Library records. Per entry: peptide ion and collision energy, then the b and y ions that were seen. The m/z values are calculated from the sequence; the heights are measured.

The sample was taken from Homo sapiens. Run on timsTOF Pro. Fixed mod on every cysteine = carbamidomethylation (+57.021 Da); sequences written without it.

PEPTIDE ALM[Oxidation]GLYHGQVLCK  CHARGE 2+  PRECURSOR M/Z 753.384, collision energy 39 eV
<peaks>
307.143:999 y_2
332.164:213 b_3
389.185:237 b_4
420.228:427 y_3
502.269:274 b_5
519.296:176 y_4
647.354:180 y_5
665.333:122 b_6
704.376:898 y_6
802.392:156 b_7
841.435:356 y_7
859.413:152 b_8
987.472:91 b_9
1004.498:369 y_8
1086.540:173 b_10
1117.582:85 y_9
1174.604:112 y_10
1199.624:156 b_11
1321.639:112 y_11
</peaks>

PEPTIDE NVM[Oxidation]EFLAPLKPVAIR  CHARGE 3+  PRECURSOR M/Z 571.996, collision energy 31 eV
<peaks>
214.119:89 b_2
278.184:229 y_5++
342.232:138 y_6++
359.240:85 y_3
361.154:47 b_3
447.300:260 y_8++
458.309:125 y_4
482.819:99 y_9++
490.197:140 b_4
539.361:125 y_10++
555.361:999 y_5
612.895:157 y_11++
637.265:87 b_5
677.416:188 y_12++
683.456:284 y_6
750.349:76 b_6
750.934:212 y_13++
770.434:80 b_14++
796.540:129 y_7
893.593:444 y_8
964.630:214 y_9
1077.714:53 y_10
1224.783:95 y_11
</peaks>

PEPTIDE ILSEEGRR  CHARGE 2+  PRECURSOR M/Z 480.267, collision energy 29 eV
<peaks>
388.242:319 y_3
443.250:608 b_4
517.284:333 y_4
572.293:478 b_5
629.314:152 b_6
646.327:174 y_5
733.359:999 y_6
785.415:217 b_7
846.443:413 y_7
</peaks>

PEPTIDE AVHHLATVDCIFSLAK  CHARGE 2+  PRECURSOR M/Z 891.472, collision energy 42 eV
<peaks>
218.150:607 y_2
308.172:849 b_3
331.234:408 y_3
418.266:483 y_4
445.231:999 b_4
558.315:945 b_5
565.334:494 y_5
629.352:419 b_6
678.419:333 y_6
730.399:322 b_7
829.468:564 b_8
838.449:199 y_7
944.495:408 b_9
953.476:338 y_8
1052.544:140 y_9
1104.526:118 b_10
1153.592:370 y_10
1224.629:215 y_11
1337.713:59 y_12
1364.678:129 b_12
1451.710:328 b_13
1474.772:124 y_13
</peaks>

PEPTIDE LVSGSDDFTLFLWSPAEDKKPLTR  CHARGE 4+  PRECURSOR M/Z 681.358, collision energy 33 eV
<peaks>
276.167:103 y_2
300.192:174 b_3
371.750:121 y_6++
486.303:124 y_4
493.785:161 y_8++
529.304:282 y_9++
577.830:554 y_10++
614.398:319 y_5
621.346:999 y_11++
674.299:100 b_7
714.386:440 y_12++
742.493:26 y_6
770.928:366 y_13++
844.462:166 y_14++
857.520:182 y_7
901.004:200 y_15++
922.415:55 b_9
951.528:182 y_16++
986.563:169 y_8
1025.062:100 y_17++
1035.499:155 b_10
1057.600:76 y_9
1140.089:166 y_19++
1154.653:108 y_10
1241.685:29 y_11
1427.764:113 y_12
</peaks>

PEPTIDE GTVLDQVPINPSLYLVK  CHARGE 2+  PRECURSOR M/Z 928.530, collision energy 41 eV
<peaks>
258.145:260 b_3
359.265:296 y_3
371.229:816 b_4
486.256:337 b_5
522.329:603 y_4
614.314:266 b_6
635.413:254 y_5
713.383:999 b_7
722.445:408 y_6
819.497:319 y_7
923.520:225 b_9
933.540:284 y_8
1143.677:821 y_10
1242.746:136 y_11
1334.731:242 b_13
1485.831:77 y_13
</peaks>